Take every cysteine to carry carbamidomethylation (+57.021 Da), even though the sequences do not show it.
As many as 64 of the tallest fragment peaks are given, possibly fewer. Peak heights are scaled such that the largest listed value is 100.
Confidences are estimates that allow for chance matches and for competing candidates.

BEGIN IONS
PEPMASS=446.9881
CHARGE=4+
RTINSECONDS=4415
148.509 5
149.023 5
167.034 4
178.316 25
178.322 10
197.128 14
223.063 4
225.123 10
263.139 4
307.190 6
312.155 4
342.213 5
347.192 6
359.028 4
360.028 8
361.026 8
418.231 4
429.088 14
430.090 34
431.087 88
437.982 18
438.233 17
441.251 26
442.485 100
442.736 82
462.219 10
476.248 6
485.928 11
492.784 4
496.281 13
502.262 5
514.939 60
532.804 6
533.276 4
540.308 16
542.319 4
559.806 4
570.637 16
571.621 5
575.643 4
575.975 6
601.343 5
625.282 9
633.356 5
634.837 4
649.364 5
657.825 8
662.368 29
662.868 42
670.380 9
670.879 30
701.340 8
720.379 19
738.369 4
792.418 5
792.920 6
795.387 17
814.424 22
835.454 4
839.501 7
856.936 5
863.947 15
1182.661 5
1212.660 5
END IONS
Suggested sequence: ELSDYLGRHPESLIR, 0.75; alternatively ELSDYLGRHPESLLR, 0.25
The I/L forms fit the peaks equally well.
Measured neutral mass: 1783.923 Da
Assigned peaks (best match):
ion	m/z
b2-H2O	225.123
b3-H2O	312.155
c3	347.192
z7^2	418.231
parent-H2O^4	442.485
parent-NH3^4	442.736
c4	462.219
c8^2	476.248
y12^3	485.928
z8^2	496.281
y13^3	514.939
y9^2	532.804
z5	601.343
c5	625.282
c11^2	657.825
y11-NH3^2	662.368
z11^2	662.868
y11^2	670.879
c12^2	701.340
z12^2	720.379
c6	738.369
c7	795.387
c14^2	814.424
z7	835.454

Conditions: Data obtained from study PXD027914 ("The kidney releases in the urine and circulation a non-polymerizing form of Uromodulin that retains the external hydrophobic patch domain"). Sample details: organism: Homo sapiens; method: Orbitrap Fusion Lumos, trypsin digest, EThcD. The proteins underwent trypsin digestion. Fragmentation mode: EThcD.